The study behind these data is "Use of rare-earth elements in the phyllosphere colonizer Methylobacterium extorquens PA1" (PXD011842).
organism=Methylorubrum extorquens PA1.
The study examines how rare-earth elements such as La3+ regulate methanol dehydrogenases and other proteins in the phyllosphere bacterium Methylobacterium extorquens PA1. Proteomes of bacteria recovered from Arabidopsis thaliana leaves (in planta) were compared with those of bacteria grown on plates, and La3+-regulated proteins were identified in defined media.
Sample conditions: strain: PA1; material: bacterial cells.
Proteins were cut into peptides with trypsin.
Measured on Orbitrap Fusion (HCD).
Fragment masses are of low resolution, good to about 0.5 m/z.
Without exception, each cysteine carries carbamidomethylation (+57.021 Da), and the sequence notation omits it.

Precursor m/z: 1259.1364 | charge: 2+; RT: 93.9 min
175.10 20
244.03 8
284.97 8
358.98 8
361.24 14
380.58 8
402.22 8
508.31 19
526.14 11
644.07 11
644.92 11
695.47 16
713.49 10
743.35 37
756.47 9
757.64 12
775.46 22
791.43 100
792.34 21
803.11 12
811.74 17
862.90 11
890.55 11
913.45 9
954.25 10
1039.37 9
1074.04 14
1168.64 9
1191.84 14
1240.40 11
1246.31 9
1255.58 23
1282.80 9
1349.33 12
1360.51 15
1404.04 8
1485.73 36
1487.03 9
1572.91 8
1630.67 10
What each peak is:
  175.10 y1
  361.24 y3
  508.31 y4
  743.35 y15^2+
  775.46 b8
  791.43 y7
  792.34 y7 M+1
  890.55 y8
  1485.73 y15
  1572.91 y16
Best match: LTLDGFGALGSPPASATAVPADFADR
Estimated confidence: 90%
Elemental formula: C112H173N29O37 | Theoretical neutral mass: 2516.2547 Da | Share of listed intensity explained: 46% | Backbone bonds with an ion: 8 of 25 | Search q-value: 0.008 | Organism: Methylorubrum extorquens | Measured neutral mass: 2516.258 Da | Order not fixed by the main ion series: L1-A8, L9-G10, P12-A18, P20-D22, A24-D25